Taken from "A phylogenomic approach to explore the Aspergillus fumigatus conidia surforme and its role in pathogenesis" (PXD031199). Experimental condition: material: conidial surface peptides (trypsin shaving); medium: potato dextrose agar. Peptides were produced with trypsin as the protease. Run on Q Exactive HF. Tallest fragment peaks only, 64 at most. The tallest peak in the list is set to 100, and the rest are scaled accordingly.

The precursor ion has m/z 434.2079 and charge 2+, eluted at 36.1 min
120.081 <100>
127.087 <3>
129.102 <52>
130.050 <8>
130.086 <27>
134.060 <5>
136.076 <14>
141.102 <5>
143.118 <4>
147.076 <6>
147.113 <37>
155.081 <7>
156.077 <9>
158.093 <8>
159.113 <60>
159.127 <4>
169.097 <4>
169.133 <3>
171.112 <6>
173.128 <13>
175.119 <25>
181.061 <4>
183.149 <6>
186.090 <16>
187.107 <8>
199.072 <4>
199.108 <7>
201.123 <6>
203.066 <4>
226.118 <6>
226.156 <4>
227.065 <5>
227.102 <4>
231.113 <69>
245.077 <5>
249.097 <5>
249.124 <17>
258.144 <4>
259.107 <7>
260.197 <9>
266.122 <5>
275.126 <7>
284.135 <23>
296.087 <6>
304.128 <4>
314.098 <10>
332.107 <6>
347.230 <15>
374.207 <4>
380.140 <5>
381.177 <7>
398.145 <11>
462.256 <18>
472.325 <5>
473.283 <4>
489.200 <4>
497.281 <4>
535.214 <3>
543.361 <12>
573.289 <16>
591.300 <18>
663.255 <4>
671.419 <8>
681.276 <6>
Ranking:
#1 EFEDSIK - 0.99
Theoretical neutral mass: 866.4022 Da | Mass error: -1.1 ppm | Intensity explained: 42% | Backbone bonds with an ion: 5 of 6 | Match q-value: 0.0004 | Precursor neutral mass: 866.401 Da | Order taken from the database: E1-F2
Annotation: 120.08: Imm-F, 129.10: y1-H2O, 130.09: y1-NH3, 147.11: y1, 249.12: a2, 259.11: b2-H2O, 260.20: y2, 314.10: internal EDS-H2O, 332.11: internal EDS, 347.23: y3, 462.26: y4, 573.29: y5-H2O, 591.30: y5